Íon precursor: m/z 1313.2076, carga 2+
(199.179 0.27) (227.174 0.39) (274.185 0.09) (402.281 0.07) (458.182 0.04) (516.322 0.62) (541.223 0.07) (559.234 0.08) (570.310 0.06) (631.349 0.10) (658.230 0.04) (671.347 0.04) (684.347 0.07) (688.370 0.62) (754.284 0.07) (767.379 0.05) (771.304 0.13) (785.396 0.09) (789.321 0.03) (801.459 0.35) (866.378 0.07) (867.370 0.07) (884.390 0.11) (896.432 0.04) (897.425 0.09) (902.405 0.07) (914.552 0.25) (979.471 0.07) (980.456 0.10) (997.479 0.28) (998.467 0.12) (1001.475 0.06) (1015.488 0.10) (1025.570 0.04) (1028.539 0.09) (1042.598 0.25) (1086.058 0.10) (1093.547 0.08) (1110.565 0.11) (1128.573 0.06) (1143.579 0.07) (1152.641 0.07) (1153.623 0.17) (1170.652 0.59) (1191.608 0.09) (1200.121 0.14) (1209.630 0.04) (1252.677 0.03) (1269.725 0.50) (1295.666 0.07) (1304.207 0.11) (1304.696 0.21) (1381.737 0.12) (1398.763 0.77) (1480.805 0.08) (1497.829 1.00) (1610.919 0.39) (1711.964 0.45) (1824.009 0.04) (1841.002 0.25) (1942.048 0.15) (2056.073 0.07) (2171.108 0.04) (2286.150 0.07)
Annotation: 274.185 = y2 +VR, 402.281 = y3 +K, 516.322 = y4 +N, 631.349 = y5 +D, 688.370 = y6 +G, 801.459 = y7 +L, 1042.598 = y9 +QL, 1170.652 = y10 +Q, 1269.725 = y11 +V, 1398.763 = y12 +E, 1497.829 = y13 +V, 1610.919 = y14 +I, 1711.964 = y15 +T, 1841.002 = y16 +E, 1942.048 = y17 +T, 2056.073 = y18 +N, 1028.539 = y18 2+, 2171.108 = y19 +D, 1086.058 = y19 2+, 2286.150 = y20 +D, 1143.579 = y20 2+, 1200.121 = y21 2+ +L, 227.174 = b2 +II, 570.310 = b5 +LDD, 684.347 = b6 +N, 785.396 = b7 +T, 1015.488 = b9 +ET, 1128.573 = b10 +I, 671.347 = y6-NH3, 1025.570 = y9-NH3, 1152.641 = y10-H2O, 1153.623 = y10-NH3, 1252.677 = y11-NH3, 1381.737 = y12-NH3, 1480.805 = y13-NH3, 1191.608 = y21-NH3 2+, 767.379 = b7-H2O, 896.432 = b8-H2O, 897.425 = b8-NH3, 997.479 = b9-H2O, 998.467 = b9-NH3, 1110.565 = b10-H2O, 1209.630 = b11-H2O, 199.179 = a2, 1304.207 = precursor-H2O 2+, 1304.696 = precursor-NH3 2+, 458.182 = int. LDDN
Proposed peptide: IILDDNTETIVEVQQLLGDNKVR
Confidence in the match: confident, 99%
Close rivals: none
Elemental formula: C113H193N31O40
Monoisotopic mass: 2624.4021 Da
Mass error: -0.6 ppm
Intensity explained: 87%
Bond coverage: 19 of 22
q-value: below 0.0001
Protein: ATP synthase subunit beta, chloroplastic (atpB, A0T0D2)
Species: Phaeodactylum tricornutum

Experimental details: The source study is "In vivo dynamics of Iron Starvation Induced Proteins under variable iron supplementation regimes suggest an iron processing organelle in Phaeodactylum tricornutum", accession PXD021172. Organism: Phaeodactylum tricornutum. Experimental condition: material: cells. The protein sample was treated with trypsin for digestion. Note that the instrument was Q Exactive Plus.